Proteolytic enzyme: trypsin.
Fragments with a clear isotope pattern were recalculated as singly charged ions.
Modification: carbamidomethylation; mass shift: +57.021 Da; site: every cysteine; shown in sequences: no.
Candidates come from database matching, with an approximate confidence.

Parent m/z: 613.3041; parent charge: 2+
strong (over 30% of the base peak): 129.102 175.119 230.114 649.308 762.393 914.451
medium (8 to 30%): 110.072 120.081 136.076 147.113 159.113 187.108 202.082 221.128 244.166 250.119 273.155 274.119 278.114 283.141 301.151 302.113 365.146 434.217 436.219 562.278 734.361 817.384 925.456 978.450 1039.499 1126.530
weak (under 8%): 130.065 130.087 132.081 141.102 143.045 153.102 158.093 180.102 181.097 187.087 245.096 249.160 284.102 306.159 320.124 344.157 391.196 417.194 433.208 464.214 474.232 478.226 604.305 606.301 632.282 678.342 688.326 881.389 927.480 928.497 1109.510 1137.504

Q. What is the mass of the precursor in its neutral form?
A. 1224.594 Da, obtained as 2 × (m/z − 1.00728).

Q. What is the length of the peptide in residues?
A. 10 amino acid residues.

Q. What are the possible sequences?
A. VSNYISQQMR
Assignment confidence: very strong, 99%
Lower-ranked matches: none found

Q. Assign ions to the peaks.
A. 649.31 is y5, 762.39 is y6, 175.12 is y1, 136.08 is imm(Y), 925.46 is y7, 250.12 is internal NY-CO, 1039.50 is y8, 1126.53 is y9, 202.08 is internal SN, 301.15 is b3, 159.11 is a2, 187.11 is b2, 365.15 is internal SNY, 436.22 is a4, 283.14 is b3-H2O, 562.28 is y4, 434.22 is y3, 278.11 is internal NY, 273.16 is a3, 158.09 is y1-NH3, 1109.51 is y9-NH3, 464.21 is b4, 306.16 is y2, 344.16 is internal SQQ, 632.28 is y5-NH3, 417.19 is y3-NH3, 478.23 is internal SNYI, 391.20 is internal NYI